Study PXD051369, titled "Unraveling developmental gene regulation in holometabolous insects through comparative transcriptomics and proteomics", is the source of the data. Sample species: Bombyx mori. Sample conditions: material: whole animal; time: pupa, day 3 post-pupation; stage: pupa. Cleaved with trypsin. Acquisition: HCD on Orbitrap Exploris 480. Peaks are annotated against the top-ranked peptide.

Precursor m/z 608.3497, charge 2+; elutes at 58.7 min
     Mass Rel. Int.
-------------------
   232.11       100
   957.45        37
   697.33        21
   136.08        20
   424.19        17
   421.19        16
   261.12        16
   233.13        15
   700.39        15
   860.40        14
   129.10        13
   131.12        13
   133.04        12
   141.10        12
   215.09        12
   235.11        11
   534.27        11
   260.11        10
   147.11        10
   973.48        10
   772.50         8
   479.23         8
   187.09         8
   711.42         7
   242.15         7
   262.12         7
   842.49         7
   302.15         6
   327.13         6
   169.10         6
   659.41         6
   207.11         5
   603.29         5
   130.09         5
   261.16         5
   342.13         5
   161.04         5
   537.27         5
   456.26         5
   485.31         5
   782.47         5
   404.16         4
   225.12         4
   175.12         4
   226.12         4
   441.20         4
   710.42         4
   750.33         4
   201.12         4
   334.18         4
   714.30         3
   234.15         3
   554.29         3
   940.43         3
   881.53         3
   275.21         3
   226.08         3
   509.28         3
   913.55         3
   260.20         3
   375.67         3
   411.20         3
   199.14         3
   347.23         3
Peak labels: y1 +K at 147.11, y2 +K at 275.21, y6 at 659.41, y7 +I at 772.50, y1-H2O at 129.10, y1-NH3 at 130.09, b2-H2O at 226.08, b3-H2O at 327.13
Sequence: ENTVIGDIVKK (prob. 90%)
Precursor mass error: -1.8 ppm
Share of listed intensity explained: 9%
Cleavages seen: 4 of 10
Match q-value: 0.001
Protein match: Enolase-phosphatase E1 (A0A8R2R8M9)
Organism: Bombyx mori
Order not fixed by the main ion series: E1-V4, G6-V9
Probable co-eluting peptide: C[+57.0215]VPYYLC[+57.0215]NK/2 at m/z 608.78, with b2 at 260.11, y2 at 261.16, y3 at 421.19, y4 at 534.27, y5 at 697.33, y6 at 860.40, y7 at 957.45